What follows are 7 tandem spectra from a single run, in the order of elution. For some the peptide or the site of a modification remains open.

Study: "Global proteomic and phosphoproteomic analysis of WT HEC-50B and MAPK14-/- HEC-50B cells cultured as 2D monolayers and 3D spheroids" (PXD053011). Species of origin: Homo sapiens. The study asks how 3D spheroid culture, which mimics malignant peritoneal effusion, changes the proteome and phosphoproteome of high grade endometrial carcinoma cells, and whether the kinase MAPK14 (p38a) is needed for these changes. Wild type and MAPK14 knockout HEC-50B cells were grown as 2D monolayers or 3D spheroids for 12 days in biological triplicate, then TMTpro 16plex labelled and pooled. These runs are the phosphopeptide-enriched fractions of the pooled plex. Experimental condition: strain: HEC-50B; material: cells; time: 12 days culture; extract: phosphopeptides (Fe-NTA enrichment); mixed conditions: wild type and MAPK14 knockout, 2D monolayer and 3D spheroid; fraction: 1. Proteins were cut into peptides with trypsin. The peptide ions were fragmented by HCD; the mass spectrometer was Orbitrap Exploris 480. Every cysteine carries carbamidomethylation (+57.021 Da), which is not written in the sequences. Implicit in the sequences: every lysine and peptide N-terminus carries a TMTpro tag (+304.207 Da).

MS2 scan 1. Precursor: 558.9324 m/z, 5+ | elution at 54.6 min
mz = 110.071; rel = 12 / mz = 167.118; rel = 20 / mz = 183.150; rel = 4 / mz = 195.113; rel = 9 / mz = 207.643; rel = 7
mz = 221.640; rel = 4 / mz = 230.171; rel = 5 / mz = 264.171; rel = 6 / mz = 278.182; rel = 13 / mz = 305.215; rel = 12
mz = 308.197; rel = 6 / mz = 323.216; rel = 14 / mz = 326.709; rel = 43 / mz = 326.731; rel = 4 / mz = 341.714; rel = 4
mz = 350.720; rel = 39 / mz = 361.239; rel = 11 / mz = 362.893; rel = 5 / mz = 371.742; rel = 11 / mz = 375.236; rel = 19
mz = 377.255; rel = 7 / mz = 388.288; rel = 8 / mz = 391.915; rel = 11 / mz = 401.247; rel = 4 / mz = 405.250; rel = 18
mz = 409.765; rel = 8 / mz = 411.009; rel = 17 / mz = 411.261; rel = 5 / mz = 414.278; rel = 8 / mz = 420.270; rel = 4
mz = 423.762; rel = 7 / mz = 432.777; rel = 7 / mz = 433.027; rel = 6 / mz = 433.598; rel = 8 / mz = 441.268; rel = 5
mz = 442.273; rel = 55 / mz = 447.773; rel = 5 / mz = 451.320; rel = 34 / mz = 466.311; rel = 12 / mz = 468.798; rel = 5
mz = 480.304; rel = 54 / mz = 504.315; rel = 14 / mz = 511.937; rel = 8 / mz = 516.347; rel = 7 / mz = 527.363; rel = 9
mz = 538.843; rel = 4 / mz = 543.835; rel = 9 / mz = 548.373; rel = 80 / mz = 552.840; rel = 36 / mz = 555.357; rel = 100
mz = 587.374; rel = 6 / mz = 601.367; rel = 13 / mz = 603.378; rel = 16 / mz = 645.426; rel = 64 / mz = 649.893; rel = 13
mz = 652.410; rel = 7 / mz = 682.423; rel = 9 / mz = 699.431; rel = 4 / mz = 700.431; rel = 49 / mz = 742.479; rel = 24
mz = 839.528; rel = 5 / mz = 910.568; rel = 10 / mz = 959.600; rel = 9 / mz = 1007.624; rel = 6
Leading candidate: HLPPPLPSKT[+79.9663]PPPPPPK as its M+1 isotope
Certainty: medium
Not ruled out: HLPPPLPS[+79.9663]KTPPPPPPK as its M+1 isotope [very low]
The peaks do not settle the modification site.
Species: Homo sapiens; Precursor neutral mass: 2789.626 Da (M+1 peak)
Labelled peaks under the best match:
- 110.071: imm. H
- 167.118: PP-CO internal
- 195.113: PP internal
- 221.640: b1^2+
- 278.182: b2^2+
- 305.215: tag ion
- 308.197: LPP internal
- 323.216: y3^2+
- 326.709: b3^2+
- 371.742: y4^2+
- 375.236: b4^2+
- 405.250: LPPP internal
- 414.278: a1
- 420.270: y5^2+
- 423.762: b5^2+
- 442.273: b1
- 451.320: y1
- 468.798: y6^2+
- 480.304: b6^2+
- 527.363: a2
- 548.373: y2
- 555.357: b2
- 645.426: y3
- 652.410: b3
- 742.479: y4
- 839.528: y5
- 959.600: b6

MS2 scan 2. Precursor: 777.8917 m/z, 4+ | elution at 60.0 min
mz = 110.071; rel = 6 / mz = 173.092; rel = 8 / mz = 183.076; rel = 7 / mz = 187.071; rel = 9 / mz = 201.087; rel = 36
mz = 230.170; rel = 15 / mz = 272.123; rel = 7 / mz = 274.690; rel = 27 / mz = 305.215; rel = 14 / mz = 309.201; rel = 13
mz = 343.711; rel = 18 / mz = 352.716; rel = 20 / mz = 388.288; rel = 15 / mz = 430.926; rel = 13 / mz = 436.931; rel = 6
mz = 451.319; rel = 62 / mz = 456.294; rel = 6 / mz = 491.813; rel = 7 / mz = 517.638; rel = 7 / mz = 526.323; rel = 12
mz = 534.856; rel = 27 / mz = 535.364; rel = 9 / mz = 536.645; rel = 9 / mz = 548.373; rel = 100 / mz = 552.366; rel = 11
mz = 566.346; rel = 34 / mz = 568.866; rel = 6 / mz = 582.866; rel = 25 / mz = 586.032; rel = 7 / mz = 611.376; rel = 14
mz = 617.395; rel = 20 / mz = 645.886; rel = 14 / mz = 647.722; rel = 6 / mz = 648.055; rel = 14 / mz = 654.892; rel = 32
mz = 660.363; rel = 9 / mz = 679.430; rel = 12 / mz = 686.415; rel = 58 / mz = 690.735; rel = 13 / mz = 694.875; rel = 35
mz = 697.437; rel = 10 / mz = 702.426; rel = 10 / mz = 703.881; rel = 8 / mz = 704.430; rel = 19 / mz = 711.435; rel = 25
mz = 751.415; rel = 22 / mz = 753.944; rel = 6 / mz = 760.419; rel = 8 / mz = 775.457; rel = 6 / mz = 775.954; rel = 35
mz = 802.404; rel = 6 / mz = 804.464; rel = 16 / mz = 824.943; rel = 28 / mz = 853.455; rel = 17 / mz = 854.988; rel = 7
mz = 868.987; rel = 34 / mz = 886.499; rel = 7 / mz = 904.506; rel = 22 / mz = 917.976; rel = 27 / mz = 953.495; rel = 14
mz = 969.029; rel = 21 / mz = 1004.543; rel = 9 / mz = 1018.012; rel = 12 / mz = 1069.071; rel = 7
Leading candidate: SSKAS[+79.9663]LGSLEGEAEAEASS[+79.9663]PK as its M+1 isotope
Certainty: fairly high
Not ruled out: none
Modified residues: phosphorylation on S5 and phosphorylation on S19; Species: Homo sapiens; Precursor neutral mass: 3107.538 Da (M+1 peak)
Labelled peaks:
- 173.092: EA-CO internal
- 183.076: EA-H2O internal
- 187.071: EG internal
- 201.087: EA internal
- 272.123: AEA internal
- 274.690: y2^2+
- 305.215: tag ion
- 309.201: y3-H3PO4^2+
- 352.716: y4-H3PO4^2+
- 451.319: y1
- 456.294: b3^2+
- 491.813: b4^2+
- 526.323: b5-H3PO4^2+
- 548.373: y2
- 582.866: b6-H3PO4^2+
- 611.376: b7-H3PO4^2+
- 617.395: y3-H3PO4
- 654.892: b8-H3PO4^2+
- 660.363: b7^2+
- 694.875: b8-H2O^2+
- 703.881: b8^2+
- 704.430: y4-H3PO4
- 711.435: b9-H3PO4^2+
- 751.415: b9-H2O^2+
- 760.419: b9^2+
- 775.457: y5-H3PO4
- 775.954: b10-H3PO4^2+
- 802.404: y4
- 804.464: b11-H3PO4^2+
- 824.943: b10^2+
- 853.455: b11^2+
- 868.987: b12-H3PO4^2+
- 904.506: y6-H3PO4
- 917.976: b12^2+
- 953.495: b13^2+
- 969.029: b14-H3PO4^2+
- 1004.543: b15-H3PO4^2+
- 1018.012: b14^2+
- 1069.071: b16-H3PO4^2+

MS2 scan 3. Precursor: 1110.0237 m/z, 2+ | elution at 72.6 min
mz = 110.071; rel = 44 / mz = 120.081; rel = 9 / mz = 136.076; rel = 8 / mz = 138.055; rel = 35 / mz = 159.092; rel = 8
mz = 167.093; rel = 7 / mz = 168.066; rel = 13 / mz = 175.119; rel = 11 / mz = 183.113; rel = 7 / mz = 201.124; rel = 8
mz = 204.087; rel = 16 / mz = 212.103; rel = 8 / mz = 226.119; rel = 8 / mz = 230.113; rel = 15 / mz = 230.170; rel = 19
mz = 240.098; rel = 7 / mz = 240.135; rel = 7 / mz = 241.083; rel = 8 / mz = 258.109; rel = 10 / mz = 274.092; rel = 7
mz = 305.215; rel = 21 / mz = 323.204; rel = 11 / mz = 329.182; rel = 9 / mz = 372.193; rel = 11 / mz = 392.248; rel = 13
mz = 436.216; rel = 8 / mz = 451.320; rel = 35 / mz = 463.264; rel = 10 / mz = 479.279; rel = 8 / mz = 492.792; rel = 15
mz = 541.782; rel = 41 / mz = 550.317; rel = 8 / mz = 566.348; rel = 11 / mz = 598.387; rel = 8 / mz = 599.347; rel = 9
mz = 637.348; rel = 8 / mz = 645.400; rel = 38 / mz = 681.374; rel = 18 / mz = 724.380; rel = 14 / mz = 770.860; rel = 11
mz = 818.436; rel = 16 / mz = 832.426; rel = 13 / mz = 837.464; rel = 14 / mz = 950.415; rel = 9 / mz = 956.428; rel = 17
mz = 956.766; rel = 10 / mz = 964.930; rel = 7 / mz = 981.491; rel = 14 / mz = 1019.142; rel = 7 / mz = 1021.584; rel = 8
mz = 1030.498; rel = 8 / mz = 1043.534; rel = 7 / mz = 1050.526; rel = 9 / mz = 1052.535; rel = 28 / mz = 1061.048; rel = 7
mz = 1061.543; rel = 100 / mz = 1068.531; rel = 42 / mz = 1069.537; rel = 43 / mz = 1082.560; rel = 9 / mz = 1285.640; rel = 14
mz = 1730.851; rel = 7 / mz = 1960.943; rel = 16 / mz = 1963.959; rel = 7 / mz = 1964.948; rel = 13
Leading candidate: SSASSLFS[+79.9663]PSSTLFSSSR
Certainty: fairly high
Not ruled out: none
Modified residues: phosphorylation on S8; Species: Homo sapiens; Precursor neutral mass: 2218.033 Da
Labelled peaks:
- 120.081: imm. F
- 175.119: y1
- 305.215: tag ion
- 392.248: b1
- 436.216: y4
- 479.279: b2
- 550.317: b3
- 637.348: b4
- 724.380: b5
- 837.464: b6
- 1050.526: y10-H2O
- 1061.048: precursor-H3PO4^2+
- 1068.531: y10
- 1069.537: y10 isotope

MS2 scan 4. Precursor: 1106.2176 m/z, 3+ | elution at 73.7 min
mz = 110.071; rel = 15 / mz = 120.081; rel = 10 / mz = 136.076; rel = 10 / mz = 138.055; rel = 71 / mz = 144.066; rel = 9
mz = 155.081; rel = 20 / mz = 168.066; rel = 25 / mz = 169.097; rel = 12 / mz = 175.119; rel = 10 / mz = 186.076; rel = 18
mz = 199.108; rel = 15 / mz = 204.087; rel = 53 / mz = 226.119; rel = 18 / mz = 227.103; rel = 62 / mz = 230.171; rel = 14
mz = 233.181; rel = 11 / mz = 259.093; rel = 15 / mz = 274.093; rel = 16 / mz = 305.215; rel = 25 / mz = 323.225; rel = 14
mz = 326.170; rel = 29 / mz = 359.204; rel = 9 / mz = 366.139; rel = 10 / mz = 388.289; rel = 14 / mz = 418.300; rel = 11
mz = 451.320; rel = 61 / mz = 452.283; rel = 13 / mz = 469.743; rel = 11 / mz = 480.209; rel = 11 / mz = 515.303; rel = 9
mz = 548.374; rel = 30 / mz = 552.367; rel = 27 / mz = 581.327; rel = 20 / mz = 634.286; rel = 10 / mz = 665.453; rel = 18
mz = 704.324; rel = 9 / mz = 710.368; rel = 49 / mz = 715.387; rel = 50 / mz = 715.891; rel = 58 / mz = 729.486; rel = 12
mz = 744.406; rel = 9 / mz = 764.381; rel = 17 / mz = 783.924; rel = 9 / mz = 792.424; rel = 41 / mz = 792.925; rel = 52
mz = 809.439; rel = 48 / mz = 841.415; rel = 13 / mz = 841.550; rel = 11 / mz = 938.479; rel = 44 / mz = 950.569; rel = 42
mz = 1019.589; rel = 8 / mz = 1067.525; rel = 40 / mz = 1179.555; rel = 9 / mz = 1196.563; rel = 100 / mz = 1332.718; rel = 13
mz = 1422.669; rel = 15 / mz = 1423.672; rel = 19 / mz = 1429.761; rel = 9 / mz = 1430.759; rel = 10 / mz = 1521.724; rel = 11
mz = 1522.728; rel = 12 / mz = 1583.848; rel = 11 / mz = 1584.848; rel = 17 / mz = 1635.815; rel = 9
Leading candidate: FEEVEEEPEVIPGPPSES[+79.9663]PGMLTK as its M+1 isotope
Certainty: fairly high
Not ruled out: none
Modified residues: phosphorylation on S18; Species: Homo sapiens; Precursor neutral mass: 3315.631 Da (M+1 peak)
Labelled peaks:
- 120.081: imm. F
- 155.081: PG internal
- 199.108: EP-CO internal
- 227.103: EP internal
- 259.093: EE internal
- 305.215: tag ion
- 326.170: PEV internal
- 451.320: y1
- 452.283: b1
- 552.367: y2
- 581.327: b2
- 665.453: y3
- 710.368: b3
- 715.387: y11-H3PO4^2+
- 715.891: y11-H3PO4^2+ isotope
- 764.381: y11^2+
- 792.424: y13-H3PO4^2+
- 792.925: y13-H3PO4^2+ isotope
- 809.439: b4
- 841.415: y13^2+
- 938.479: b5
- 950.569: y6
- 1019.589: y7-H3PO4
- 1067.525: b6
- 1196.563: b7
- 1332.718: y10-H3PO4
- 1422.669: b9
- 1423.672: y23-H2O^2+
- 1429.761: y11-H3PO4
- 1430.759: y11-H3PO4 isotope
- 1521.724: b10
- 1522.728: b10 isotope
- 1583.848: y13-H3PO4
- 1584.848: y13-H3PO4 isotope

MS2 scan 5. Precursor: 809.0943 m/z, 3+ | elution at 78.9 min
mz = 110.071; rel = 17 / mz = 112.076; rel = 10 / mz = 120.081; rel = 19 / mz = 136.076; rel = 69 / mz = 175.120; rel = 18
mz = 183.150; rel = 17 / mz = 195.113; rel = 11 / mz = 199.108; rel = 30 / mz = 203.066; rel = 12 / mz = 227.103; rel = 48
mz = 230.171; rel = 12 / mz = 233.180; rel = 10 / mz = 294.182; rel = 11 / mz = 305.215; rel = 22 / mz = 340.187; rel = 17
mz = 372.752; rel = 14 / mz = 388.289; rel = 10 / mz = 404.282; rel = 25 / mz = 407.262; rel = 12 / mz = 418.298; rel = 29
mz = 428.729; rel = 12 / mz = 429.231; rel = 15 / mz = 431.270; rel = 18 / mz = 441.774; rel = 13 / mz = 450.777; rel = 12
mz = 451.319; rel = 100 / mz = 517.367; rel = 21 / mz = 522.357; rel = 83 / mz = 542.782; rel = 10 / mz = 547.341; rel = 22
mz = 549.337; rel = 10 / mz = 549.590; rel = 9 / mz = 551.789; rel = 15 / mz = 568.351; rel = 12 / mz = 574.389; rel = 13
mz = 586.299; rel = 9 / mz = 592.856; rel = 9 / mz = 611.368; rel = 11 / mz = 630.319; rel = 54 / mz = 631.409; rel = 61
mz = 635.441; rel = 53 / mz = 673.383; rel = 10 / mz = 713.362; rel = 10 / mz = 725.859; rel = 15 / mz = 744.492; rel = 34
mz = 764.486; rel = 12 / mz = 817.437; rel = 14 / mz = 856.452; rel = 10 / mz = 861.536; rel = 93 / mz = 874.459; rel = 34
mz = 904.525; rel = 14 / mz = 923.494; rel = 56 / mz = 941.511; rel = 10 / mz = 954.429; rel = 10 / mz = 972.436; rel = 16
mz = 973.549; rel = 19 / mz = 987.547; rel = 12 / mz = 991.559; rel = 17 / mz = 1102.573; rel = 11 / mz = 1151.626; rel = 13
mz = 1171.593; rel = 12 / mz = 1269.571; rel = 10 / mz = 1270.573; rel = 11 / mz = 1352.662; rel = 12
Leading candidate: LEGS[+79.9663]GSGLDSYLPELAK as its M+1 isotope
Certainty: fairly high
Not ruled out: LEGSGS[+79.9663]GLDSYLPELAK as its M+1 isotope [very low]
The peaks do not settle the modification site.
Modified residues: phosphorylation on S4; Species: Homo sapiens; Precursor neutral mass: 2424.261 Da (M+1 peak)
Labelled peaks under the best match:
- 136.076: imm. Y
- 199.108: PE-CO internal
- 203.066: DS internal
- 227.103: PE internal
- 305.215: tag ion
- 340.187: LPE internal
- 418.298: b1
- 431.270: y5^2+
- 451.319: y1
- 522.357: y2
- 547.341: b2
- 635.441: y3
- 673.383: b4-H3PO4
- 764.486: y4
- 817.437: b6-H3PO4
- 861.536: y5
- 874.459: b7-H3PO4
- 954.429: b7-H2O
- 972.436: b7
- 987.547: b8-H3PO4
- 1102.573: b9-H3PO4
- 1269.571: b10-H2O
- 1270.573: b10-H2O isotope
- 1352.662: b11-H3PO4

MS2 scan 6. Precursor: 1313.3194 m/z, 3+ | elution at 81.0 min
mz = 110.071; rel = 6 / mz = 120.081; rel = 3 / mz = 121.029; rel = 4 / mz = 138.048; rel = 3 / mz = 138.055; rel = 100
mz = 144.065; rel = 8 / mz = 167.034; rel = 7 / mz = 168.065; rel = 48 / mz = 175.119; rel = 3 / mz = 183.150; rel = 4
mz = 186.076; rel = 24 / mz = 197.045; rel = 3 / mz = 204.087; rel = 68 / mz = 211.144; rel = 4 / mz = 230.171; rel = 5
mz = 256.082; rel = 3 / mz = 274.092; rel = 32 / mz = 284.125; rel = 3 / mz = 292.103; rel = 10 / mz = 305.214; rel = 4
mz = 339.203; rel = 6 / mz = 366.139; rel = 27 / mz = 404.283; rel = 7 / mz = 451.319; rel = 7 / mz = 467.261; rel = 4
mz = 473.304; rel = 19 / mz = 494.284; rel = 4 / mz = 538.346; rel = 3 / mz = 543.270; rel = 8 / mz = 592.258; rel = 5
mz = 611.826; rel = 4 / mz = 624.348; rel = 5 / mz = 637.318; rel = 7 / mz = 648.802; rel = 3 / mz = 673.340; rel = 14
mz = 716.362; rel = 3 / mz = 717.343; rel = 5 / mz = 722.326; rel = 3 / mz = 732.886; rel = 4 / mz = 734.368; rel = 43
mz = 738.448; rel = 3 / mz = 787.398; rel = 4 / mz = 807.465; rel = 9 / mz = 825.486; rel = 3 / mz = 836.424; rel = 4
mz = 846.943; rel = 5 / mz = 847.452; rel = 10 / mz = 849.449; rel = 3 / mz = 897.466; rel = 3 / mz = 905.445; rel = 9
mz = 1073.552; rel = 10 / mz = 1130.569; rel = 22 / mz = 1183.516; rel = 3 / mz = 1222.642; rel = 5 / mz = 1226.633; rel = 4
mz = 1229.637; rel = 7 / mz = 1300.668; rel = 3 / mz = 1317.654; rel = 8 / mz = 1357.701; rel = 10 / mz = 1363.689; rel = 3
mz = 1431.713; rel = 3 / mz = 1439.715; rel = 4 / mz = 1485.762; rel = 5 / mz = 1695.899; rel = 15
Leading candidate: VS[+79.9663]PPAS[+79.9663]PTLEVELGSAELPLQGAVGPELPPGGGHGR as its M+1 isotope
Certainty: medium
Not ruled out: VS[+79.9663]PPASPT[+79.9663]LEVELGSAELPLQGAVGPELPPGGGHGR as its M+1 isotope [very low]
The peaks do not settle the modification site.
Species: Homo sapiens; Precursor neutral mass: 3936.936 Da (M+1 peak)
Labelled peaks under the best match:
- 110.071: imm. H
- 175.119: y1
- 284.125: GPE internal
- 305.214: tag ion
- 339.203: PLQ internal
- 404.283: b1
- 467.261: PLQGA internal
- 473.304: b2-H3PO4
- 637.318: y7
- 717.343: y8-NH3
- 734.368: y8
- 738.448: b5-H3PO4
- 836.424: b5
- 847.452: y9
- 905.445: b6-H3PO4
- 1073.552: y11
- 1130.569: y12
- 1183.516: b8-H2O
- 1229.637: y13
- 1300.668: y14
- 1357.701: y15
- 1485.762: y16
- 1695.899: y18

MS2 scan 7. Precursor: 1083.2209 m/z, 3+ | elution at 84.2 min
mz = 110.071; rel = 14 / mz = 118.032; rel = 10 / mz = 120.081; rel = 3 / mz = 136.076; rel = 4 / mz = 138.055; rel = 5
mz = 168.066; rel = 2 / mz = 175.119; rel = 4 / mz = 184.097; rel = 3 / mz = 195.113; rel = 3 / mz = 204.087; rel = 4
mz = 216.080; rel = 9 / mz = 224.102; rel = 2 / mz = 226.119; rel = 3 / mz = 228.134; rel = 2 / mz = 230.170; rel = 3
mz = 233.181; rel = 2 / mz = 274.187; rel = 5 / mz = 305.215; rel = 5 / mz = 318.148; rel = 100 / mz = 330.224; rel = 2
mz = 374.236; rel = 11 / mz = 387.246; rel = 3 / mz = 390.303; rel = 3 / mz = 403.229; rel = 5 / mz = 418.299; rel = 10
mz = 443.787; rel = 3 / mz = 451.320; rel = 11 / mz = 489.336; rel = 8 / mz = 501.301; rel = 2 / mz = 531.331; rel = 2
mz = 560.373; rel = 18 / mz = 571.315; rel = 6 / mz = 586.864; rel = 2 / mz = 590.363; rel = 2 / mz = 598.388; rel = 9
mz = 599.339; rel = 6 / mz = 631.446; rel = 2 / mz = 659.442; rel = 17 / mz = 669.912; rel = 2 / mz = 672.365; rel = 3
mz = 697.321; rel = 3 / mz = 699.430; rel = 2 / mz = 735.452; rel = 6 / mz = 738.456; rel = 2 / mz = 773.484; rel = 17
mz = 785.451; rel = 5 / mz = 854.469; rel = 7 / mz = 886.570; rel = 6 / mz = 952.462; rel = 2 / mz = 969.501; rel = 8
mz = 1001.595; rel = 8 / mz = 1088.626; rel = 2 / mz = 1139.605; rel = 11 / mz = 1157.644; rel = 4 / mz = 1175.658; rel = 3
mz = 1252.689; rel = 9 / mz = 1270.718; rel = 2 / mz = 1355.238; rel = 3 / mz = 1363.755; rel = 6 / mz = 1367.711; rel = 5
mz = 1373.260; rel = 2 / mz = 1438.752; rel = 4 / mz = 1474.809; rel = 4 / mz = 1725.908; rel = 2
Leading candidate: LLQNLAQCGMQSSM[+15.9949]SVEEQRPSK as its M+2 isotope
Certainty: very low
Not ruled out: LLQNLAQCGM[+15.9949]QSSMSVEEQRPSK as its M+2 isotope [very low]; LLQNLAQCGM[+15.9949]Q[+0.9840]SSMSVEEQRPSK as its M+1 isotope [very low]; LLQNLAQ[+0.9840]CGM[+15.9949]QSSMSVEEQRPSK as its M+1 isotope [very low]
Species: Homo sapiens; Precursor neutral mass: 3246.641 Da (M+2 peak)
Labelled peaks under the best match:
- 305.215: tag ion
- 390.303: a1
- 418.299: b1
- 451.320: y1
- 631.446: a3
- 659.442: b3
- 773.484: b4
- 886.570: b5
- 1363.755: y9